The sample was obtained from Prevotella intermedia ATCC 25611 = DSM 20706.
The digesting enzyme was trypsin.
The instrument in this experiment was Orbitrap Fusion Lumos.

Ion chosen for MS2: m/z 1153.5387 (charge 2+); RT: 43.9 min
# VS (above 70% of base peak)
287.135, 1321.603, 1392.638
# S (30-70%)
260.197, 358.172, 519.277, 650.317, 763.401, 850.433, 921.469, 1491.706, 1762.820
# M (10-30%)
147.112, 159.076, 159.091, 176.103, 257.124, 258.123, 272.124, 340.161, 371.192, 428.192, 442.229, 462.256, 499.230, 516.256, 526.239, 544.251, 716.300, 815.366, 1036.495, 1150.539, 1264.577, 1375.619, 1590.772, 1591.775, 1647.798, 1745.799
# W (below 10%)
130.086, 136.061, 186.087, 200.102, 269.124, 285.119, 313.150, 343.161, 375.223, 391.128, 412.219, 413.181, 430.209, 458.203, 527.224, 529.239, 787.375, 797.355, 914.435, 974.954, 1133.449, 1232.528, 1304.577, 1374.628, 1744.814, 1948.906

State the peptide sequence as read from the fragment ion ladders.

The precursor at m/z 1153.5387, charge 2+, has a neutral mass of 2305.063 Da.

For the y series, read from the C-terminus and start from water plus a proton (19.018):
y1 147.112: +128.094 = K
y2 260.197: +113.085 = L/I
y3 375.223: +115.026 = D
y4 462.256: +87.033 = S
y5 519.277: +57.021 = G
y6 650.317: +131.040 = M
y7 763.401: +113.084 = L/I
y8 850.433: +87.032 = S
y9 921.469: +71.036 = A
y10 1036.495: +115.026 = D
y11 1150.539: +114.044 = N
y12 1264.577: +114.038 = N
y13 1321.603: +57.026 = G
y14 1392.638: +71.035 = A
y15 1491.706: +99.068 = V
y16 1590.772: +99.066 = V
y17 1647.798: +57.026 = G
y18 1762.820: +115.022 = possibly D
y19 1948.906: +186.086 = W
MH+ exceeds the last y ion by 357.16, corresponding to an open gap

b ions: N-terminus first, starting mass one proton (1.007):
b2 159.076: +158.069 = a gap that may be A + S, or G + T (this step gives no order)
b3 287.135: +128.059 = Q
b4 358.172: +71.037 = A
b5 544.251: +186.079 = W
b7 716.300: +172.049 = a gap that may be D + G (this step gives no order)
b8 815.366: +99.066 = V
b9 914.435: +99.069 = V

From these steps alone: {158.069}QAW{115.022}GVVAGNNDASLMGSDLK. L is written for L/I.

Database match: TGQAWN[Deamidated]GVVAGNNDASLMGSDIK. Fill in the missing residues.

Gap 158.069 -> TG (158.069)
Gap 115.022 -> N[Deamidated] (115.027)
Total: 2305.064 Da calculated, 2305.063 Da from the precursor.

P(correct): 0.99
Interpreted peaks:
147.11	y(1)
260.20	y(2)
375.22	y(3)
462.26	y(4)
519.28	y(5)
650.32	y(6)
763.40	y(7)
850.43	y(8)
921.47	y(9)
1036.50	y(10)
1150.54	y(11)
1264.58	y(12)
1321.60	y(13)
1392.64	y(14)
1491.71	y(15)
1590.77	y(16)
1647.80	y(17)
1762.82	y(18)
1948.91	y(19)
974.95	y(19)²⁺
159.08	b(2)
287.14	b(3)
358.17	b(4)
544.25	b(5)
716.30	b(7)
815.37	b(8)
914.44	b(9)
130.09	y(1)-NH3
1304.58	y(13)-NH3
1374.63	y(14)-H2O
1375.62	y(14)-NH3
787.38	y(16)-NH3²⁺
1744.81	y(18)-H2O
1745.80	y(18)-NH3
269.12	b(3)-H2O
340.16	b(4)-H2O
526.24	b(5)-H2O
527.22	b(5)-NH3
797.36	b(8)-H2O
516.26	a(5)
186.09	int(GQ)
200.10	int(QA)
257.12	int(GQA)
258.12	int(AW)
272.12	int(N[Deamidated]GV)
371.19	int(N[Deamidated]GVV)
391.13	int(MGSD)
458.20	int(WN[Deamidated]GV)
159.09	imm. W
1591.78	y(16) isotope